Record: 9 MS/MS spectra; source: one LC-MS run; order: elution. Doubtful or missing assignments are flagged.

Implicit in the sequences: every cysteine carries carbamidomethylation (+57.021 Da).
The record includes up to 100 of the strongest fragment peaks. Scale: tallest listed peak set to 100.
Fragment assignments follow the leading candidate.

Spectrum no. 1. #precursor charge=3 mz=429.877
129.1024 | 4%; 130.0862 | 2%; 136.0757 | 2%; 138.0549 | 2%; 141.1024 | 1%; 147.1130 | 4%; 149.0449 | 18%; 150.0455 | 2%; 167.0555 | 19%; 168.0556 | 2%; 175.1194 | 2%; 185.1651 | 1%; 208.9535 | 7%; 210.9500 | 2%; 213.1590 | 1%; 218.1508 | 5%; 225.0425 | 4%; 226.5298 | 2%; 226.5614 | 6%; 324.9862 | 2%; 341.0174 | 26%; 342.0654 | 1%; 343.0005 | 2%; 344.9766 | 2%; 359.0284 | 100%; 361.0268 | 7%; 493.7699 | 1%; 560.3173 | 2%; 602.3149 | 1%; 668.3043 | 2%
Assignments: 147.11 is y_1; 602.31 is y_5; 493.77 is y_8 2+; 129.10 is y_1-H2O; 130.09 is y_1-NH3; 668.30 is b_6-H2O
Top candidate: EGDLRDPEQTK
Confidence: strong
Bond coverage: 3 of 10
Order not fixed by the main ion series: E1-D3, L4-D6, P7-T10

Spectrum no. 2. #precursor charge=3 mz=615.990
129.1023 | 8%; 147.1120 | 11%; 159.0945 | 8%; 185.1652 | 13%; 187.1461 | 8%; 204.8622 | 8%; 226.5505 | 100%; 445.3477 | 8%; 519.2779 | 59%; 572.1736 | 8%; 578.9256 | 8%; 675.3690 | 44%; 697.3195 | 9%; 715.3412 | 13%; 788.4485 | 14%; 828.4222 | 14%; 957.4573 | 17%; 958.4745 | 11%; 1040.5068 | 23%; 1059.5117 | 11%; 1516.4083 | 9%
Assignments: 147.11 is y_1; 519.28 is y_5; 675.37 is y_7; 788.45 is y_8; 715.34 is b_7; 828.42 is b_8; 957.46 is b_9; 129.10 is y_1-H2O; 159.09 is y_3-H2O 2+; 697.32 is b_7-H2O; 1040.51 is b_10-H2O
Top candidate: ESARPSSLETIGVPSTSK
Confidence: strong
Bond coverage: 7 of 17
Order not fixed by the main ion series: E1-S7, G12-V13, P14-S17

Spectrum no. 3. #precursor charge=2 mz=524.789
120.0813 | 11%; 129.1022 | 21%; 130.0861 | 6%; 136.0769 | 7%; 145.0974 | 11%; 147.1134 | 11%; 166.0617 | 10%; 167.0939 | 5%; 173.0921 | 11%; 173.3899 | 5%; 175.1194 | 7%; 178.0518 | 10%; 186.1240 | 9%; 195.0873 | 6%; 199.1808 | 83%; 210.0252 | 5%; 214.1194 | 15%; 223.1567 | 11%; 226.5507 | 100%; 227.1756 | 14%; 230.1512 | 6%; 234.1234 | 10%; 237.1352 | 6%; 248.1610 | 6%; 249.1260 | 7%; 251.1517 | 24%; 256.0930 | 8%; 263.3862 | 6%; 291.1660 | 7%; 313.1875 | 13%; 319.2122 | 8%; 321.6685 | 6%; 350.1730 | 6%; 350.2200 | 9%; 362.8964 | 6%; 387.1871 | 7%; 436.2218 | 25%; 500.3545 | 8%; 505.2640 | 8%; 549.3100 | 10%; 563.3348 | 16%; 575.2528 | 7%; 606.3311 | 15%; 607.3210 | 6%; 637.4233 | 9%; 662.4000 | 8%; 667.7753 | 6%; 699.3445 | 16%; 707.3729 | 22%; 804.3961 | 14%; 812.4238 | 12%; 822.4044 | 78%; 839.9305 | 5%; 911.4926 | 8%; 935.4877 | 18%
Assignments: 147.11 is y_1; 248.16 is y_2; 436.22 is y_4; 549.31 is y_5; 606.33 is y_6; 707.37 is y_7; 822.40 is y_8; 935.49 is y_9; 227.18 is b_2; 129.10 is y_1-H2O; 130.09 is y_1-NH3; 230.15 is y_2-H2O; 804.40 is y_8-H2O; 199.18 is a_2; 387.19 is IDTG internal
Top candidate: LIDTGIGMTK
Confidence: weak
Alternatives: IIDTGIGMTK (weak)
I/L variants: identical fragment masses.
Likely co-fragmented peptide: LHVNVVVIGHVDSGK, 3+, precursor 524.97. Ions: 251.15 is b_2; 291.17 is y_3; 350.22 is b_3; 505.26 is y_5; 563.33 is b_5; 662.40 is b_6; 699.34 is y_7; 812.42 is y_8; 911.49 is y_9

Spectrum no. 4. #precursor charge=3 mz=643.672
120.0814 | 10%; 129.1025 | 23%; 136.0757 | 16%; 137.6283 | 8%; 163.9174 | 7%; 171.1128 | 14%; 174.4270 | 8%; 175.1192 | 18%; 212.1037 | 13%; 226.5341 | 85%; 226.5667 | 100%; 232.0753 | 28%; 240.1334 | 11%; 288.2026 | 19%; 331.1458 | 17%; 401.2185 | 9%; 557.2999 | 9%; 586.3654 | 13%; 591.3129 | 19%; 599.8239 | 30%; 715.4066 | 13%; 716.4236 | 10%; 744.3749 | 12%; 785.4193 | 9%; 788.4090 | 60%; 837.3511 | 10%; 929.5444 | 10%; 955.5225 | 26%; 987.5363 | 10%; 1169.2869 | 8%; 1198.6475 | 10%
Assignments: 175.12 is y_1; 788.41 is y_7; 987.54 is y_9; 1198.65 is y_11; 599.82 is y_11 2+; 785.42 is b_15 2+; 591.31 is y_11-NH3 2+; 120.08 is imm(F)
Top candidate: QFGLAVDPNAKPMSINAR
Confidence: strong
Bond coverage: 5 of 17
Order not fixed by the main ion series: Q1-D7, P8-N9, A10-K11, P12-I15, N16-A17

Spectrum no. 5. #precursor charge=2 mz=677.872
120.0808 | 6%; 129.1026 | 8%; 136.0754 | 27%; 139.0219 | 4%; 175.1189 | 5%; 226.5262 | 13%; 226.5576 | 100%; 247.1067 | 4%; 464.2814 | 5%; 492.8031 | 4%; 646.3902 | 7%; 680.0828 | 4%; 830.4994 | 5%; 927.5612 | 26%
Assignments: 175.12 is y_1; 646.39 is y_6; 830.50 is y_8; 927.56 is y_9; 464.28 is y_9 2+; 247.11 is b_2-H2O; 136.08 is imm(Y)
Top candidate: YTYPALITASVR
Confidence: strong
Bond coverage: 4 of 11
Order not fixed by the main ion series: Y1-Y3, A5-L6, I7-V11

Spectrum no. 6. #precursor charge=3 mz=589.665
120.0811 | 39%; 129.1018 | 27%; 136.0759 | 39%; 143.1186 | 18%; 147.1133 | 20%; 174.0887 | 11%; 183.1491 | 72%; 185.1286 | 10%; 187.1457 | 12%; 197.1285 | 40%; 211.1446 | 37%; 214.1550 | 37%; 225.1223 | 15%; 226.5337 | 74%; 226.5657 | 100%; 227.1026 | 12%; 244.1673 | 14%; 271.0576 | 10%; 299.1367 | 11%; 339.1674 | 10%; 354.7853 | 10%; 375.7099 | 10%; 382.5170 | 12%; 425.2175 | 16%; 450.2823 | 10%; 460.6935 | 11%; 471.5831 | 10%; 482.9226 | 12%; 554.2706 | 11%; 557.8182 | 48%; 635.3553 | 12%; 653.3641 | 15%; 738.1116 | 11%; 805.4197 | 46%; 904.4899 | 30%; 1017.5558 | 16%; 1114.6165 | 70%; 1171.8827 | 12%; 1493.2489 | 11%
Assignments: 147.11 is y_1; 805.42 is y_7; 904.49 is y_8; 1114.62 is y_10; 557.82 is y_10 2+; 653.36 is b_6; 129.10 is y_1-H2O; 225.12 is b_2-NH3; 339.17 is b_3-NH3; 425.22 is b_4-H2O; 635.36 is b_6-H2O; 214.16 is a_2; 299.14 is NSP internal; 120.08 is imm(F)
Top candidate: QLNSPIPLVSFHSISK
Confidence: strong
Bond coverage: 4 of 15
Order not fixed by the main ion series: Q1-I6, P7-L8, S10-S15

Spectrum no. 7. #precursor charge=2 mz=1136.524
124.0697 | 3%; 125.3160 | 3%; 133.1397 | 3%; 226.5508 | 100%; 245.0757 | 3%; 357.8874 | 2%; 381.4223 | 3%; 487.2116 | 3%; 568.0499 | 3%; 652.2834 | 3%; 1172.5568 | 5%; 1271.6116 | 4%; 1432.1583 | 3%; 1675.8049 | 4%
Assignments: 1172.56 is y_10; 1271.61 is y_11; 487.21 is b_4
Top candidate: EIDEVNDWVYDTVNNGVYK
Confidence: weak

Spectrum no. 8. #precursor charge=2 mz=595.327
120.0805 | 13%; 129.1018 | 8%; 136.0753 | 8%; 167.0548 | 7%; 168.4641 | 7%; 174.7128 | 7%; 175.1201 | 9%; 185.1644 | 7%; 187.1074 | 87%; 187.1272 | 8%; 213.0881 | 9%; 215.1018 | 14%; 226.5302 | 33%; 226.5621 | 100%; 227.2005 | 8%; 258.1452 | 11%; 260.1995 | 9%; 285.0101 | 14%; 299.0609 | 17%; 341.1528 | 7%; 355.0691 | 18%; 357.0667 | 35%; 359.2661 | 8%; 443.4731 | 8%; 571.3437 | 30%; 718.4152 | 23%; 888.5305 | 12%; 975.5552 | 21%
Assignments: 260.20 is y_2; 359.27 is y_3; 571.34 is y_5; 718.42 is y_6; 888.53 is y_8; 975.56 is y_9; 215.10 is b_2; 129.10 is y_1-H2O; 187.11 is a_2; 213.09 is PD internal; 258.15 is SGL internal; 120.08 is imm(F)
Top candidate: DVSGLFPDVLK
Confidence: very strong
Bond coverage: 6 of 10
Order not fixed by the main ion series: D1-V2, G4-L5, P7-D8, L10-K11

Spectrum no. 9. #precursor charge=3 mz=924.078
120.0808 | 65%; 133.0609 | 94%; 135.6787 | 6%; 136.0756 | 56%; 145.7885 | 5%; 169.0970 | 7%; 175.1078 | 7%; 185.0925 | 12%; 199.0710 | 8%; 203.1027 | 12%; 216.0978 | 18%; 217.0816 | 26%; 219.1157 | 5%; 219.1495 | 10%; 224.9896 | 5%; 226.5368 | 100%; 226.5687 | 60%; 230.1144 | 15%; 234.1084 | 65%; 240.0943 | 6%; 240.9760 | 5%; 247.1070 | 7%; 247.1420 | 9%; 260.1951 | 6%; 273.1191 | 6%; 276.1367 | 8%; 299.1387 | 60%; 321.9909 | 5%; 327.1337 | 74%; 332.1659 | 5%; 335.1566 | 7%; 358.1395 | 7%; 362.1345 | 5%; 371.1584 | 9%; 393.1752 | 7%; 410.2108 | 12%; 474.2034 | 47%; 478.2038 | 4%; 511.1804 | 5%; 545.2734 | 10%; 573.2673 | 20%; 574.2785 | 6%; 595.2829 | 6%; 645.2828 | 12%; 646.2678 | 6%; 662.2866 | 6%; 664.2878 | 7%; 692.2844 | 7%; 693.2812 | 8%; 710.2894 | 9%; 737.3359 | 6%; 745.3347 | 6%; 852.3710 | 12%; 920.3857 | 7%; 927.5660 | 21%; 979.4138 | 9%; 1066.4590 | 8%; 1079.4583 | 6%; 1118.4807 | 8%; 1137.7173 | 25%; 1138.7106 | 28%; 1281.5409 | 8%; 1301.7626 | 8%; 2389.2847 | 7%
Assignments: 133.06 is y_1; 234.11 is y_2; 335.16 is y_3; 327.13 is b_2; 474.20 is b_3; 573.27 is b_4; 979.41 is b_8; 1066.46 is b_9; 1281.54 is b_11; 216.10 is y_2-H2O; 217.08 is y_2-NH3; 299.14 is a_2; 545.27 is a_4; 175.11 is TT-CO internal; 185.09 is TT-H2O internal; 203.10 is TT internal; 219.15 is FV-CO internal; 230.11 is TQ internal; 247.14 is FV internal; 276.14 is GFA internal; 393.18 is TQY internal; 120.08 is imm(F); 136.08 is imm(Y)
Top candidate: YYFVYDAGSSQVGFATTQYTDATTN
Confidence: strong
Bond coverage: 9 of 24
Order not fixed by the main ion series: Y5-G8, S10-Q11, V12-A22

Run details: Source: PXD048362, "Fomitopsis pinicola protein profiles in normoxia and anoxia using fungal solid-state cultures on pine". The biological material was derived from Fomitopsis pinicola. Digestion of the proteins employed trypsin. Tandem mass spectra were obtained on Orbitrap Exploris 480.